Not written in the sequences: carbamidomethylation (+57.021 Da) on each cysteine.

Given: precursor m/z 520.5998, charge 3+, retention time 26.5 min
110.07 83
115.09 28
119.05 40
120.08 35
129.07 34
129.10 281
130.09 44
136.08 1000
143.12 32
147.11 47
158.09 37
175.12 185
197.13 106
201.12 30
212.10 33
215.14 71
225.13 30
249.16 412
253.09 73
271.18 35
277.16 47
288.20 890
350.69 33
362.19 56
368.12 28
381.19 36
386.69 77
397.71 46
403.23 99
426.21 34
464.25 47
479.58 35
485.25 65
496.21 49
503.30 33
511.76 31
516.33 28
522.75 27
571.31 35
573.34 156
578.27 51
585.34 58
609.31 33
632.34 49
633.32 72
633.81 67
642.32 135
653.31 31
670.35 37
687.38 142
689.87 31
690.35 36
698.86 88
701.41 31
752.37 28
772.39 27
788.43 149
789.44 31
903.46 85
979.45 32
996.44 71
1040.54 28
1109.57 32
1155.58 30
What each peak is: y1 at 175.12, y2 at 288.20, y3 at 403.23, y5 at 573.34, y6 at 687.38, y7 at 788.43, y8 at 903.46, y10++ at 578.27, y11++ at 642.32, y12++ at 698.86, b2 at 277.16, b6++ at 386.69, y1-NH3 at 158.09, y2-NH3 at 271.18, y6-NH3 at 670.35, y11-H2O++ at 633.32, y11-NH3++ at 633.81, y12-NH3++ at 690.35, a2 at 249.16, internal DH at 253.09, internal KDH at 381.19, internal KDHD at 496.21, Imm-H at 110.07, Imm-Y at 136.08
Peptide call: YLKDHDTNGLDIR 99%
Molecular formula: C67H106N20O23; Mass error: +2.3 ppm; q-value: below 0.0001; Precursor neutral mass: 1558.778 Da

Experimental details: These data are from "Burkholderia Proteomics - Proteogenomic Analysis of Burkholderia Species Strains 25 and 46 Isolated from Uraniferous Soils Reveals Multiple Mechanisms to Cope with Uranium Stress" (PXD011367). Taxonomy: Burkholderia sp. H5.7(2011). Experimental condition: strain: SRS-46; genome: SAMN08567954; material: cells; treatment: untreated (no uranium); dose: 0 µM uranium; time: 1 day; medium: 4 M medium with 0.04% yeast extract. Peptides were generated by digestion with trypsin. For these measurements the instrument was Q Exactive.